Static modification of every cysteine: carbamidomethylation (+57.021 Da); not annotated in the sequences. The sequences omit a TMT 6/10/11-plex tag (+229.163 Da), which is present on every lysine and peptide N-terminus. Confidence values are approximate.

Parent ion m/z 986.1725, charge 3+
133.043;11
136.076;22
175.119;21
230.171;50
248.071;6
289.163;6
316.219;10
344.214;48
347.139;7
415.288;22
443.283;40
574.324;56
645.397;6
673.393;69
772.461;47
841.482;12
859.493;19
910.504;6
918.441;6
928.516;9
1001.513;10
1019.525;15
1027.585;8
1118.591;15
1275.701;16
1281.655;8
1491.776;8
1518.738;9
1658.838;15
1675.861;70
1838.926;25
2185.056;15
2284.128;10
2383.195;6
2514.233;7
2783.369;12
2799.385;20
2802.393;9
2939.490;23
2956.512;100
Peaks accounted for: [(133.043, "imm. C(cam)"), (136.076, "imm. Y"), (175.119, "y1"), (230.171, "intact tag"), (248.071, "internal SC"), (289.163, "y2"), (316.219, "a1"), (344.214, "b1"), (347.139, "internal VSC"), (415.288, "a2"), (443.283, "b2"), (574.324, "b3"), (645.397, "a4"), (673.393, "b4"), (772.461, "b5"), (841.482, "b6-H2O"), (859.493, "b6"), (918.441, "y8"), (1001.513, "b7-H2O"), (1019.525, "b7"), (1118.591, "b8"), (1275.701, "y9"), (1281.655, "b9"), (1491.776, "y11"), (1658.838, "y13-NH3"), (1675.861, "y13"), (1838.926, "y14"), (2185.056, "y17"), (2284.128, "y18"), (2383.195, "y19"), (2514.233, "y20"), (2956.512, "parent")]
Interpretation: NVMVVSCVYPSSEKNNSNSLNR, 0.99
Modified residues: only the fixed ones
Chemical formula: C118[13C]8H208N34[15N]2O41S2
Calculated monoisotopic mass: 2955.4948 Da
Precursor error: +0.3 ppm
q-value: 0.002
Taxon: Homo sapiens
Measured neutral mass: 2955.496 Da
Order not shown by the fragments: P10-S11, S12-E13, N15-L20

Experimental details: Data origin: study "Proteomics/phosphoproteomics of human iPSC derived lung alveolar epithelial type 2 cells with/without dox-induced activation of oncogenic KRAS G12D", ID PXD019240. Organism of origin: Homo sapiens. The proteins had been digested by trypsin. Mass spectrometer used: Q Exactive HF-X. Fragment m/z values are singly charged equivalents where a charge could be assigned, and as recorded otherwise.